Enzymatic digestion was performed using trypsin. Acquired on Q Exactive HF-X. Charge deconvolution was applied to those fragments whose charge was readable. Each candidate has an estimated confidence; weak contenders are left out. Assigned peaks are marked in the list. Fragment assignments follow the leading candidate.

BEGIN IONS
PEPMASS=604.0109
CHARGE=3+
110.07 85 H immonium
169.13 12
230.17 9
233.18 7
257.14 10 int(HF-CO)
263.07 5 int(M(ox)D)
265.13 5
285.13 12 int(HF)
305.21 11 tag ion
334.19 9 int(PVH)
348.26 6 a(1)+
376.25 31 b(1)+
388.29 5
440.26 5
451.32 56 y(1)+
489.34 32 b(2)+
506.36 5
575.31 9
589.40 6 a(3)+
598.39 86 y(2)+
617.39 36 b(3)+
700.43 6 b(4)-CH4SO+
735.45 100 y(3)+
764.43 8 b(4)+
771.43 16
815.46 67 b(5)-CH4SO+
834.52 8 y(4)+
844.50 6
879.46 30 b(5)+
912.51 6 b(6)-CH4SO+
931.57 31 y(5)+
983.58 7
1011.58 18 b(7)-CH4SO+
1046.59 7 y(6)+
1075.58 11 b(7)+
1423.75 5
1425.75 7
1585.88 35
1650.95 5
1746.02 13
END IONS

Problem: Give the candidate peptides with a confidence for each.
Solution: (tmtpro)-ALQM(ox)DPVHFK(tmtpro), confident, 99%

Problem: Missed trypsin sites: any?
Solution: There are none.

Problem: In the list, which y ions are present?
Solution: y1, y2, y3, y4, y5 and y6.